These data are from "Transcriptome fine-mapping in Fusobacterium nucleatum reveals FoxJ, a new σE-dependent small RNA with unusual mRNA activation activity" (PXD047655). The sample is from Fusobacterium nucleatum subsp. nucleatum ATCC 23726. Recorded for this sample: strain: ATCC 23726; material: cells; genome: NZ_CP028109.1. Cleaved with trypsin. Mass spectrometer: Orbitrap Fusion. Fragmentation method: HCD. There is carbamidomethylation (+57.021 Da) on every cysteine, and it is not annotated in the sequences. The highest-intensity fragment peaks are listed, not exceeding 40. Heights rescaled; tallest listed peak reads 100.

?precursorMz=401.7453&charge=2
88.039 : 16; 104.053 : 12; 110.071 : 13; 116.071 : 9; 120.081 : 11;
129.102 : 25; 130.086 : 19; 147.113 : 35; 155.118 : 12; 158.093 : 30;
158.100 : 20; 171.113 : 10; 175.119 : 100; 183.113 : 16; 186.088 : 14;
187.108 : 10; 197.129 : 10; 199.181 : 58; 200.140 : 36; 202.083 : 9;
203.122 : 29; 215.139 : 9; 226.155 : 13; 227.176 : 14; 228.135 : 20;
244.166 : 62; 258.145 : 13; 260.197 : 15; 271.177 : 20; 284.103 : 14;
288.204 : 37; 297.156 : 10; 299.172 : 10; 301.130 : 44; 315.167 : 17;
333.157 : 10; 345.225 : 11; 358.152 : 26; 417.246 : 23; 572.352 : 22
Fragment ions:
- imm. F, 120.081
- y1-H2O+, 129.102
- y1-NH3+, 130.086
- y1+, 147.113
- a2+, 199.181
- y2-H2O+, 226.155
- b2+, 227.176
- y2+, 244.166
- int(INA), 299.172
- int(NAF), 333.157
Best match: LINAFPK
Estimated confidence: 90%
Alternative assignments: n/a
PTMs: none
Chemical formula: C39H63N9O9
Monoisotopic mass: 801.4749 Da
Precursor mass error: +1.5 ppm
Explained intensity: 29%
Bond coverage: 3 of 6
Protein match: Bifunctional protein RfaE, domain I (rfaE, D5RFR1)
Precursor neutral mass: 801.476 Da